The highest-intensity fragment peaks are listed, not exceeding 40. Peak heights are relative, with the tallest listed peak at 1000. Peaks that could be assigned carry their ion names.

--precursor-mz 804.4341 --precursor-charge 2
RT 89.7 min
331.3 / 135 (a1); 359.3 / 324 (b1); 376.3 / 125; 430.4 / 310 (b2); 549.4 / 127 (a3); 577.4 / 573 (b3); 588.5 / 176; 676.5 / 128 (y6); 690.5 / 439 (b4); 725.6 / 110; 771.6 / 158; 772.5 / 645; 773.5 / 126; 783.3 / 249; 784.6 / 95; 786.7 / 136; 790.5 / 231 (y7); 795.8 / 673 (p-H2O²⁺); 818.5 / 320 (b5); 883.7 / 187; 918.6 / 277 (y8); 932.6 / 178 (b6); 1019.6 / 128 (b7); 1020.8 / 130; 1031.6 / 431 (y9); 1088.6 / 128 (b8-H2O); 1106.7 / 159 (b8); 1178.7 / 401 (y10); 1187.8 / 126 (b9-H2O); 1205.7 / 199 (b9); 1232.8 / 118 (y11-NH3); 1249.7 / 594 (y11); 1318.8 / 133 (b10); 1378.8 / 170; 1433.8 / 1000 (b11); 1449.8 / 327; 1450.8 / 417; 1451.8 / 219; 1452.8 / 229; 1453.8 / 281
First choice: (tmt)-EAFLQNSSVLDR
Reliability: high
Elemental formula: C67[13C]4H115N18[15N]O23; Matched intensity: 65%; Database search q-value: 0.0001; Protein's organism: Homo sapiens

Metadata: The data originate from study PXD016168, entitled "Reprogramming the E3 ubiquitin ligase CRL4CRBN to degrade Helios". This sample is of Homo sapiens origin. Experimental condition: run type: fraction series; strain: Jurkat; material: cells; health: T-cell acute lymphoblastic leukemia cell line; time: 4 hours; tmt channels: vehicle (DMSO) x3, ALV1 1 µM, ALV2 1 µM; fraction: 8. Proteins were cut into peptides with trypsin. Fragmentation was carried out by CID, with Orbitrap Fusion Lumos as the instrument. MS2 resolution: low (0.5 m/z tolerance).